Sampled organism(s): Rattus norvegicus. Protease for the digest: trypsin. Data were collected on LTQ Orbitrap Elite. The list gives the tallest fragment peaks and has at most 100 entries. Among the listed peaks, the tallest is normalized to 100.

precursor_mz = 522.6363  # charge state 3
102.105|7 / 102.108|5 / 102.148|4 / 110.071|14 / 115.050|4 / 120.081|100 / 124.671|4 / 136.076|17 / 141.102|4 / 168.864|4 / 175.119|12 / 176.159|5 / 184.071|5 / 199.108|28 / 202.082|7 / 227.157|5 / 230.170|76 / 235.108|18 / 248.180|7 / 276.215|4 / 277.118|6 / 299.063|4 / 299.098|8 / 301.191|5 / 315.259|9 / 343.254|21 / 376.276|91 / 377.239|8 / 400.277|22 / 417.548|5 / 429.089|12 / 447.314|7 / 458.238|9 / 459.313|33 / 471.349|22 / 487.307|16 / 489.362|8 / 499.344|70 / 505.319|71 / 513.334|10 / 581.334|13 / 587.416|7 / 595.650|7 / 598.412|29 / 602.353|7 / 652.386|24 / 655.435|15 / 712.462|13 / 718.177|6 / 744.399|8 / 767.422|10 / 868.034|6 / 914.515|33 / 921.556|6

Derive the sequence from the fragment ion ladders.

Precursor record: m/z 522.6363 | charge 3+ | neutral mass 1564.887 Da.

Reading from the C-terminal end, the y series starts at water plus a proton (19.018):
y1 376.276: +357.258 = K(+229.16)
y2 505.319: +129.043 = E
y3 652.386: +147.067 = F
MH+ exceeds the last y ion by 913.51, corresponding to a stretch that the mass alone does not identify

b series, N-terminal end first, starting from the mass of a proton (1.007):
b1 343.254: +342.247 = L/I with the terminal +229.16
b2 400.277: +57.023 = G
b3 499.344: +99.067 = V
b4 598.412: +99.068 = V
b5 655.435: +57.023 = G
b6 712.462: +57.027 = G
b8 914.515: +202.053 = tentatively D + S, order unknown
From the end of the b ladder to the whole peptide (MH+, less water): 633.37 = a stretch that the mass alone does not identify

These steps get as far as (+229.16)-LGVVGG[202.053 Da]FEK(+229.16), leaving the gaps open. Any L could be I.

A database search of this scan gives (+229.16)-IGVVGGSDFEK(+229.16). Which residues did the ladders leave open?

The gap of 202.053 is SD, calculated 202.059.
Its calculated mass is 1564.887 Da, and the precursor gives 1564.887.

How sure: 99%
Ion assignments:
115.050: int(GG)
120.081: immonium F
184.071: int(GGS-H2O)
202.082: int(GGS)
230.170: whole tag
277.118: int(FE)
315.259: a1
343.254: b1
376.276: y1
400.277: b2
471.349: a3
487.307: y2-H2O
499.344: b3
505.319: y2
598.412: b4
652.386: y3
655.435: b5
712.462: b6
914.515: b8